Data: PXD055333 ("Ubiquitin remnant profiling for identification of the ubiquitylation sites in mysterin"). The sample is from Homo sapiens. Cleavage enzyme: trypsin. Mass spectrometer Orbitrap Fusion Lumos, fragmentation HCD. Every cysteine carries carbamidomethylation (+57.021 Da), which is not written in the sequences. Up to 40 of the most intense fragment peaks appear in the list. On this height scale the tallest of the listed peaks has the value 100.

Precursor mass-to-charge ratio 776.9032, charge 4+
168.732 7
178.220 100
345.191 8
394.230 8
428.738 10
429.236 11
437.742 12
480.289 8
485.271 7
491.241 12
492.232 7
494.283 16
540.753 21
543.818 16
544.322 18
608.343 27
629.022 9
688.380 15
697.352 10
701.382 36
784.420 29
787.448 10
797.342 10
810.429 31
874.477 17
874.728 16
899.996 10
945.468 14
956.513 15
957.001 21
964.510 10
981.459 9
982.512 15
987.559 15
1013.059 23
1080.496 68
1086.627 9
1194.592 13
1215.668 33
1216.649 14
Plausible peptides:
#1 GLEPPDM[Oxidation]PSPILQNEAALEVLQESIK[GG]R | 0.55
Measured neutral mass: 3103.584 Da
Identified fragments: 428.738 (y6-H2O++); 437.742 (y6++); 494.283 (y7++); 543.818 (y8++); 544.322 (y8++ iso1); 608.343 (y9++); 874.477 (y6); 987.559 (y7); 1086.627 (y8); 1215.668 (y9)